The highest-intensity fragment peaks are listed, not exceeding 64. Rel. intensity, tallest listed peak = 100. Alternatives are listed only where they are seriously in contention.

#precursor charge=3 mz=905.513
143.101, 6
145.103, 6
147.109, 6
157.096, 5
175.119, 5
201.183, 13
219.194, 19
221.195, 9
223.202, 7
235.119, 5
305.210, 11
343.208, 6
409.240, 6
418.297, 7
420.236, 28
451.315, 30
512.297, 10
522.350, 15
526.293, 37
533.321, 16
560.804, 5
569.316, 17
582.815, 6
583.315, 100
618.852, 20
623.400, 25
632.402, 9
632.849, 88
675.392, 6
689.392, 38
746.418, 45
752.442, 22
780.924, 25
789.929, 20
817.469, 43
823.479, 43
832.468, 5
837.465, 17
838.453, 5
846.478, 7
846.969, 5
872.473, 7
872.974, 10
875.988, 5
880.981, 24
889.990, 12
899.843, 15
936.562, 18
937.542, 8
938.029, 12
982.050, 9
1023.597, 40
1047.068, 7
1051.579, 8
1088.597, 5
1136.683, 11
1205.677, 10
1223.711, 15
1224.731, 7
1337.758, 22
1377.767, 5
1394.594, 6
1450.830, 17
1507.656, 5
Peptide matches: {"(+304.21)-DIVNAPHNVLNSLSLAETAK(+304.21)": "very strong, 99%"}
Elemental formula: C105[13C]14H200N32[15N]2O37
Matched intensity: 78%
Bonds covered: 16 of 19
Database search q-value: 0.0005
Neutral mass: 2713.517 Da
Residues the ladder does not order: V3-A5, P6-H7
Assignments:
y_1 451.315
y_2 522.350
y_3 623.400
y_4 752.442
y_5 823.479
y_6 936.562
y_7 1023.597
y_7²⁺ 512.297
y_8 1136.683
y_9 1223.711
y_10 1337.758
y_11 1450.830
y_13²⁺ 832.468
b_1 420.236
b_2 533.321
b_5 817.469
b_7 1051.579
b_7²⁺ 526.293
b_8²⁺ 583.315
b_9²⁺ 632.849
b_10 1377.767
b_10²⁺ 689.392
b_11²⁺ 746.418
b_12²⁺ 789.929
b_13²⁺ 846.478
b_14²⁺ 889.990
b_16²⁺ 982.050
b_12-H2O²⁺ 780.924
b_13-H2O²⁺ 837.465
b_14-H2O²⁺ 880.981
b_15-NH3²⁺ 938.029
prec-NH3³⁺ 899.843
int PH 235.119
cleaved tag 305.210

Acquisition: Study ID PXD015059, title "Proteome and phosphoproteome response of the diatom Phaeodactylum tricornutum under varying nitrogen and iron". Biological source: Phaeodactylum tricornutum. Sample conditions: material: cells. The peptides result from digestion with trypsin. The peptides were measured on LTQ Orbitrap Velos.